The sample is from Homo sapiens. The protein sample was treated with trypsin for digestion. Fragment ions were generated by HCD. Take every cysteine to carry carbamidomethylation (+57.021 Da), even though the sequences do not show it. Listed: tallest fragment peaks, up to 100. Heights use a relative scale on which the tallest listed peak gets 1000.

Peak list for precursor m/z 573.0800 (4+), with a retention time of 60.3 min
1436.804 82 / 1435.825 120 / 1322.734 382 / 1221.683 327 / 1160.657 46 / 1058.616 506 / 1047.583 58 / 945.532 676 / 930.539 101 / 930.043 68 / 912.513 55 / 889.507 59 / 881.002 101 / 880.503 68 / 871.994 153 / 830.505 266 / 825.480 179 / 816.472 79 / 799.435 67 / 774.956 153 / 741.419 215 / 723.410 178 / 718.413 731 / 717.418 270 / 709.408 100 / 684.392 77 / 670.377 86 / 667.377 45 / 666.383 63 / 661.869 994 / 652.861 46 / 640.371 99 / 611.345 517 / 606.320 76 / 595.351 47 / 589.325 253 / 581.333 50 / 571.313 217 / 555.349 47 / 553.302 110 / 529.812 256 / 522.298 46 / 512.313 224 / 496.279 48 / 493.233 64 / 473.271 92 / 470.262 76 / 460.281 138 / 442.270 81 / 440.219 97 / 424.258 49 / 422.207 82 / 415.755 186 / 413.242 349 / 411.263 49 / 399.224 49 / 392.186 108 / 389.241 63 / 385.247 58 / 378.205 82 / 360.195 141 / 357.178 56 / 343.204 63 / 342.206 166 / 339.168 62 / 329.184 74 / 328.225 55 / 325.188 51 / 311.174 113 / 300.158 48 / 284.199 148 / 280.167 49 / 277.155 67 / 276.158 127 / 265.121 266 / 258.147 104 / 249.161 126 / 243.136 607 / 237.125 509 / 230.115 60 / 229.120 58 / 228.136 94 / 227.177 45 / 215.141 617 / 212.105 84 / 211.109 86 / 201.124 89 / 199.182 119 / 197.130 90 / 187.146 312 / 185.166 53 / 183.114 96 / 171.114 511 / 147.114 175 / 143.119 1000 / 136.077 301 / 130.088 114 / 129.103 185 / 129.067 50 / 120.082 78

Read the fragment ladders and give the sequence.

For the precursor at m/z 573.0800 in charge state 4+, the neutral mass is 2288.291 Da.

In the y series, reading runs from the C-terminus and begins at water plus a proton (19.018):
y1 147.114: +128.096 = K
y2 276.158: +129.044 = E
y3 389.241: +113.083 = L/I
y4 460.281: +71.040 = A
y5 589.325: +129.044 = E
y6 717.418: +128.093 = K
y7 830.505: +113.087 = L/I
y8 945.532: +115.027 = D
y9 1058.616: +113.084 = L/I
y10 1221.683: +163.067 = Y
y11 1322.734: +101.051 = T
y12 1435.825: +113.091 = L/I
Final y -> MH+: 853.47 = residues left unassigned

b series, read from the N-terminus, beginning at a proton (1.007):
b2 171.114: +170.107 = a gap (could be A + V, or G + L/I, in either order)
b3 284.199: +113.085 = L/I
b4 413.242: +129.043 = E
b5 512.313: +99.071 = V
b6 640.371: +128.058 = Q
b7 741.419: +101.048 = T

From b 741.419, y 1435.825 and the neutral mass: 113.06 = L/I

Result: {170.107}LEVQTLLTYLDLKEALEK, incomplete where a mass is shown. Leu and Ile weigh the same, so both are written L.

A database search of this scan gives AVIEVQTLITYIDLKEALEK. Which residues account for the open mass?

The gap of 170.107 is AV, calculated 170.106.
The whole peptide comes to 2288.288 Da, against 2288.291 measured.

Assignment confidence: 0.99
Assignments: 147.114 = y1+, 276.158 = y2+, 389.241 = y3+, 460.281 = y4+, 589.325 = y5+, 717.418 = y6+, 830.505 = y7+, 415.755 = y7++, 945.532 = y8+, 473.271 = y8++, 1058.616 = y9+, 529.812 = y9++, 1221.683 = y10+, 611.345 = y10++, 1322.734 = y11+, 661.869 = y11++, 1435.825 = y12+, 718.413 = y12++, 774.956 = y13++, 825.480 = y14++, 889.507 = y15++, 171.114 = b2+, 284.199 = b3+, 413.242 = b4+, 512.313 = b5+, 640.371 = b6+, 741.419 = b7+, 129.103 = y1-H2O+, 130.088 = y1-NH3+, 258.147 = y2-H2O+, 442.270 = y4-H2O+, 571.313 = y5-H2O+, 652.861 = y11-H2O++, 709.408 = y12-H2O++, 816.472 = y14-H2O++, 880.503 = y15-H2O++, 881.002 = y15-NH3++, 930.043 = y16-H2O++, 723.410 = b7-H2O+, 143.119 = a2+, 385.247 = a4+, 187.146 = internal TL-CO, 197.130 = internal TL-H2O, 199.182 = internal LI-CO, 201.124 = internal EV-CO, 211.109 = internal EV-H2O, 212.105 = internal QT-H2O, 215.141 = internal TL, 227.177 = internal LI, 228.136 = internal VQ, 229.120 = internal EV, 230.115 = internal QT, 237.125 = internal TY-CO, 243.136 = internal IE, 249.161 = internal YI-CO, 265.121 = internal TY, 277.155 = internal YI, 311.174 = internal VQT-H2O, 328.225 = internal TLI, 329.184 = internal VQT, 339.168 = internal EVQ-H2O, 342.206 = internal VIE, 357.178 = internal EVQ, 360.195 = internal ITY-H2O, 378.205 = internal ITY, 392.186 = internal YID, 470.262 = internal IEVQ, 493.233 = internal TYID, 136.077 = imm Y, 930.539 = y16-H2O++ isotope